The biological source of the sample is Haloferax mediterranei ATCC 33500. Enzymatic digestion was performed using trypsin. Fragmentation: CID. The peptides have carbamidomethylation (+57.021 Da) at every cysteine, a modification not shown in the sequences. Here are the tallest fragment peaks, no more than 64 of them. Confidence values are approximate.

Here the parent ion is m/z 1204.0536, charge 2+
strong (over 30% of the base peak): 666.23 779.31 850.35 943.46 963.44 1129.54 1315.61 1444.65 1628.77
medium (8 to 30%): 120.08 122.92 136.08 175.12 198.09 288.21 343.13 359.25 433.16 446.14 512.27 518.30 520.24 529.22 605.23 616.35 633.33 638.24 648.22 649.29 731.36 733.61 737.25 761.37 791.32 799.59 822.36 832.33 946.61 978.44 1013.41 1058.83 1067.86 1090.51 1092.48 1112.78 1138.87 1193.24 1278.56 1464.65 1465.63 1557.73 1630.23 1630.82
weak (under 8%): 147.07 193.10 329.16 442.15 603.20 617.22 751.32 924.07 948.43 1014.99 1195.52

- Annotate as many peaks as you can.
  {"136.08": "immonium Y", "175.12": "y1", "288.21": "y2", "329.16": "internal-WAA", "359.25": "y3", "616.35": "y5", "638.24": "a6", "648.22": "b6-H2O", "666.23": "b6", "751.32": "a7", "779.31": "b7", "822.36": "a8", "850.35": "b8", "943.46": "y8", "963.44": "b9", "1092.48": "b10", "1129.54": "y9", "1195.52": "precursor-NH3^2", "1278.56": "b11", "1315.61": "y10", "1444.65": "y11", "1464.65": "b12", "1557.73": "y12", "1628.77": "y13"}

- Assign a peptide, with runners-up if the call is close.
  SDQDGYIAIEWWPDDWAAIR (prob. 99%)